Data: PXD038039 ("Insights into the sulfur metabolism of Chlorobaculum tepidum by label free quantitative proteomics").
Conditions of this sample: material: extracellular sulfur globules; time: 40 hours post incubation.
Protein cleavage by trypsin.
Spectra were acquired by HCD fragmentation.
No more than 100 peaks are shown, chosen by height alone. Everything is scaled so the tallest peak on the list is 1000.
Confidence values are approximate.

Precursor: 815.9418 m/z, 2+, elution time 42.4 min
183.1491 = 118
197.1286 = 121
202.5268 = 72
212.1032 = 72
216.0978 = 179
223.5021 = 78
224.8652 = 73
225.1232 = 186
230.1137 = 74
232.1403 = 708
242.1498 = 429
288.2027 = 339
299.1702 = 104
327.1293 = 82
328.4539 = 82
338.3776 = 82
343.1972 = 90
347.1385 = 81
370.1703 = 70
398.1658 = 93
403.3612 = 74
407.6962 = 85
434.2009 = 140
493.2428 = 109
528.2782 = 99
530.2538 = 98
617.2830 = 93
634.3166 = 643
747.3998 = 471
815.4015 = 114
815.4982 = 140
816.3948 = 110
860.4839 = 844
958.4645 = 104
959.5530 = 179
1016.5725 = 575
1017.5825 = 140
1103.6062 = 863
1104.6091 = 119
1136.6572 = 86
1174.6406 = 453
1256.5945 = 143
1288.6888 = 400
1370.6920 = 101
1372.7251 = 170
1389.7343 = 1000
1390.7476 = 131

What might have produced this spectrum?
  LQTNASGVLISLSDGR 0.99

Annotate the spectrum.
232.1403  y2
434.2009  y4
634.3166  y6
747.3998  y7
860.4839  y8
959.5530  y9
1016.5725  y10
1103.6062  y11
1174.6406  y12
1288.6888  y13
1389.7343  y14
242.1498  b2
343.1972  b3
528.2782  b5
530.2538  y5-NH3
617.2830  y6-NH3
225.1232  b2-NH3
212.1032  int(QT-H2O)
216.0978  int(TN)
230.1137  int(QT)
1017.5825  y10 isotope
1104.6091  y11 isotope
1390.7476  y14 isotope

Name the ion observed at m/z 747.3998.
Ion y7 is the peak at m/z 747.3998: the last 7 residues (ISLSDGR), charge 1+.

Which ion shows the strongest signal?
m/z 1389.7343 corresponds to y14, i.e. the last 14 residues (TNASGVLISLSDGR), charge 1+.

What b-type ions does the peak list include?
b2, b3 and b5.